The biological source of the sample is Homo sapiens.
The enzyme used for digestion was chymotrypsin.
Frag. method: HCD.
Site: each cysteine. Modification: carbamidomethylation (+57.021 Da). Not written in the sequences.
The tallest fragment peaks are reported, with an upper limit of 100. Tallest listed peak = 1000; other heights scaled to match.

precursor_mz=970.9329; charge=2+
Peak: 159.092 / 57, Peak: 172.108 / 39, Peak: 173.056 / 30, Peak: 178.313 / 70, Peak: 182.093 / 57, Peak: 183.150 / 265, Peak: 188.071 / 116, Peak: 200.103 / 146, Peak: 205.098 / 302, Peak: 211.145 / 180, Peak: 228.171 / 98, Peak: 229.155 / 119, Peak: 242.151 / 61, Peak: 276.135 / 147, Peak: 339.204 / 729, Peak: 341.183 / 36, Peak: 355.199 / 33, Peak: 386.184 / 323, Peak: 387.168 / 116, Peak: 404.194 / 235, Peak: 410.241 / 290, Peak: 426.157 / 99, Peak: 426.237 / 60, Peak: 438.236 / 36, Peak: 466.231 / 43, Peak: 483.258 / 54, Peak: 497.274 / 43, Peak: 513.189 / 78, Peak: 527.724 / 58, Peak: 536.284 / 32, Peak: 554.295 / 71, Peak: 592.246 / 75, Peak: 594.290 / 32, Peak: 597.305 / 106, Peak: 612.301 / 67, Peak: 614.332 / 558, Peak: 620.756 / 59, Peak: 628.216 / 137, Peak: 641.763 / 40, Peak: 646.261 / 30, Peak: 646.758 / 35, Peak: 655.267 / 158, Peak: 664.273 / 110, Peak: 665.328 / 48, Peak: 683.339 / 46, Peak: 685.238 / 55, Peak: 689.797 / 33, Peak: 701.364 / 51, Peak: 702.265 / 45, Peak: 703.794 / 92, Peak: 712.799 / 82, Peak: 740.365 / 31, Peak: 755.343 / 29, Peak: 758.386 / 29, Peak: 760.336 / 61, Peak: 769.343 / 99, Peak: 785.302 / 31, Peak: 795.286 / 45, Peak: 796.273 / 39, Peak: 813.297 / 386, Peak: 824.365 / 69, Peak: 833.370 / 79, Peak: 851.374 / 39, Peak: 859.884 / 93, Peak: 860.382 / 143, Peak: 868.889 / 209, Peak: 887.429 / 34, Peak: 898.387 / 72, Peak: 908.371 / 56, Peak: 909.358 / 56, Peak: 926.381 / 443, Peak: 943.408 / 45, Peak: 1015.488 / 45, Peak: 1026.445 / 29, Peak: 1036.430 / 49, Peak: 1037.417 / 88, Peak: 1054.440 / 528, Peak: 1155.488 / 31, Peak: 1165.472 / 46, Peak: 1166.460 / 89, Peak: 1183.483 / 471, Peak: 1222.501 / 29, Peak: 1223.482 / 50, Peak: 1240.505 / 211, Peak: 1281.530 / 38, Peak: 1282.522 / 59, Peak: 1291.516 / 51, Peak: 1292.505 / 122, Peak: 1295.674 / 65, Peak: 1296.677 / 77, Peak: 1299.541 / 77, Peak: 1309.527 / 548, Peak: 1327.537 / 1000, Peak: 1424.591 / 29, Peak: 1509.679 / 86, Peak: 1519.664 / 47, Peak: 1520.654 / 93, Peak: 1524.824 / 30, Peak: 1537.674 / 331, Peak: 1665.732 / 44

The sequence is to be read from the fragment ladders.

With m/z 970.9329 and charge 2+, the precursor has a neutral mass of 1939.851 Da.

y-ion ladder, read starting at the C-terminus, from H2O plus a proton (19.018):
y1 205.098: +186.080 = W
y2 276.135: +71.037 = A
y3 404.194: +128.059 = Q
y5 614.332: +210.138 = a gap (could be L/I + P, in either order)
y6 701.364: +87.032 = S
y7 758.386: +57.022 = G
y8 887.429: +129.043 = E
y9 1015.488: +128.059 = Q
Gap from the last y ion to MH+: 925.37 = unidentified residues

b ladder, starting at 1.007 for a proton, read from the N-terminus:
b? 426.157: +425.150 = unidentified residues
b? 513.189: +87.032 = S
b? 628.216: +115.027 = D
b? 685.238: +57.022 = G
b? 813.297: +128.059 = Q
b? 926.381: +113.084 = L/I
b? 1054.440: +128.059 = Q
b? 1183.483: +129.043 = E
b? 1240.505: +57.022 = G
b? 1327.537: +87.032 = S
b? 1424.591: +97.054 = P
b? 1537.674: +113.083 = L/I
b? 1665.732: +128.058 = Q
Delta mass, final b ion to full peptide (MH+ minus water): 257.12 = a gap (could be A + W, or E + Q, in either order)

Putting the steps together: {425.150}SDGQLQEGSPLQAW. This is not a full sequence. Any L could be I.

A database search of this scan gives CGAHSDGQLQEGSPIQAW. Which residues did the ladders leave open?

C(cam)GAH accounts for the 425.150 gap (calc. 425.148).
The whole peptide comes to 1939.848 Da, against 1939.851 measured.

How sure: 0.99
Fragment annotation:
- 1327.537: b(13)
- 339.204: int PIQ
- 614.332: y(5)
- 1309.527: b(13)-H2O
- 1054.440: b(10)
- 1183.483: b(11)
- 926.381: b(9)
- 813.297: b(8)
- 1537.674: b(15)
- 386.184: y(3)-H2O
- 205.098: y(1)
- 410.241: int PIQA
- 183.150: int PI-CO
- 404.194: y(3)
- 1240.505: b(12)
- 868.889: b(17)++
- 211.145: int PI
- 655.267: b(13)-H2O++
- 276.135: y(2)
- 200.103: int QA
- 860.382: b(17)-NH3++
- 628.216: b(6)
- 387.168: y(3)-NH3
- 664.273: b(13)++
- 597.305: y(5)-NH3
- 769.343: b(15)++
- 426.157: b(4)
- 1520.654: b(15)-NH3
- 859.884: b(17)-H2O++
- 703.794: b(14)-H2O++
- 1166.460: b(11)-NH3
- 1037.417: b(10)-NH3
- 1509.679: a(15)
- 712.799: b(14)++
- 833.370: b(16)++
- 513.189: b(5)
- 1299.541: a(13)
- 592.246: b(11)++
- 898.387: a(9)
- 824.365: b(16)-H2O++
- 760.336: b(15)-H2O++
- 242.151: int QL
- 426.237: int SPIQ
- 620.756: b(12)++
- 527.724: b(10)++
- 159.092: imm(W)
- 908.371: b(9)-H2O
- 909.358: b(9)-NH3
- 685.238: b(7)
- 701.364: y(6)
- 1223.482: b(12)-NH3
- 1036.430: b(10)-H2O
- 1519.664: b(15)-H2O
- 1165.472: b(11)-H2O
- 1015.488: y(9)
- 795.286: b(8)-H2O
- 1665.732: b(16)
- 172.108: int QA-CO
- 796.273: b(8)-NH3
- 887.429: y(8)
- 355.199: int GSPI
- 785.302: a(8)
- 1155.488: a(11)
- 173.056: int DG
- 1424.591: b(14)
- 1222.501: b(12)-H2O
- 1026.445: a(10)
- 758.386: y(7)